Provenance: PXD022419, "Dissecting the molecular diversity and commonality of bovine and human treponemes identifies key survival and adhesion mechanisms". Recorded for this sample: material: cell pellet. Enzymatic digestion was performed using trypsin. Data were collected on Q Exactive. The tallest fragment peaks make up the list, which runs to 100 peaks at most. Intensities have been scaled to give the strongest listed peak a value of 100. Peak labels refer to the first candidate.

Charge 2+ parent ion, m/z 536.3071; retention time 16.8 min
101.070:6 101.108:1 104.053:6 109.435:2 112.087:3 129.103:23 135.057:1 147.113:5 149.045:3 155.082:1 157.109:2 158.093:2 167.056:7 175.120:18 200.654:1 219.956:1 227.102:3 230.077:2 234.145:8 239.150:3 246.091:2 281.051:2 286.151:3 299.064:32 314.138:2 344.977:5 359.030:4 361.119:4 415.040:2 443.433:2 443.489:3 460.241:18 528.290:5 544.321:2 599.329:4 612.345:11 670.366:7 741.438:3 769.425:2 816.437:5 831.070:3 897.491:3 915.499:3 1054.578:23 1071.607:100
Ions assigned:
175.120 → y1 +R
544.321 → y5
915.499 → y9
528.290 → b5
599.329 → b6 +A
670.366 → b7 +A
769.425 → b8 +V
897.491 → b9 +Q
157.109 → y1-H2O
158.093 → y1-NH3
286.151 → y2-NH3
741.438 → a8
1071.607 → p
101.070 → imm(Q)
112.087 → imm(R-NH3)
Best hit: RGSVQAAVQR
ID confidence: 0.90
Mods: none
Elemental formula: C43H78N18O14
Calculated mass: 1070.5945 Da
Precursor error: +4.8 ppm
Explained intensity: 47%
Source protein: Transcription termination/antitermination protein NusA (nusA, A0A0B7GWF1)
Order not shown by the fragments: G2-Q5